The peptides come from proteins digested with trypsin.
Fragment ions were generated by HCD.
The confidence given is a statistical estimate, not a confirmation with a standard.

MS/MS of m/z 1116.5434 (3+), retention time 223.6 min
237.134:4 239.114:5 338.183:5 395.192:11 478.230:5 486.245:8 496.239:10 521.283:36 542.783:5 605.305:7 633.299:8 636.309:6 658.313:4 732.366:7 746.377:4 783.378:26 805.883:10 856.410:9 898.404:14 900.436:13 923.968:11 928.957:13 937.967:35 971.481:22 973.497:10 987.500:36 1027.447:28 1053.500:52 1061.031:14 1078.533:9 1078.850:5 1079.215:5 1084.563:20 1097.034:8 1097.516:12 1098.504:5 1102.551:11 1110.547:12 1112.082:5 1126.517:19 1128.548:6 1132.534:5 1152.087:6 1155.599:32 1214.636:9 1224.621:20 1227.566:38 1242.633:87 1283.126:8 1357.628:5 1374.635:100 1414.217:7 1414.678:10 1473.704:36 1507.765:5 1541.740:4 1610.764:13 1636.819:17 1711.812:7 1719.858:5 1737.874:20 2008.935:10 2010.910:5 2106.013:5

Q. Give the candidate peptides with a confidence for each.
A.
1. DAVRSELEAIASPPAETHVFTVEDFDAFQR: almost certain

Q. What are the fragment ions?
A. 237.134 = int(HV); 239.114 = int(TH); 338.183 = int(THV); 395.192 = int(PPAE); 486.245 = b9^2+; 496.239 = int(PPAET); 521.283 = y4; 542.783 = b10^2+; 633.299 = int(PPAETH); 636.309 = y5; 658.313 = b6; 783.378 = y6; 805.883 = y13^2+; 856.410 = y14^2+; 898.404 = y7; 900.436 = b8; 928.957 = b18-H2O^2+; 937.967 = b18^2+; 971.481 = b9; 987.500 = b19^2+; 1027.447 = y8; 1053.500 = y18^2+; 1061.031 = b20^2+; 1084.563 = b10; 1102.551 = b21-H2O^2+; 1110.547 = parent-H2O^3+; 1126.517 = y9; 1132.534 = y20^2+; 1152.087 = b22-H2O^2+; 1155.599 = b11; 1214.636 = a12; 1224.621 = b12-H2O; 1227.566 = y10; 1242.633 = b12; 1283.126 = b24^2+; 1374.635 = y11; 1473.704 = y12; 1507.765 = b15; 1610.764 = y13; 1636.819 = b16; 1711.812 = y14; 1719.858 = b17-H2O; 1737.874 = b17; 2008.935 = y17; 2106.013 = y18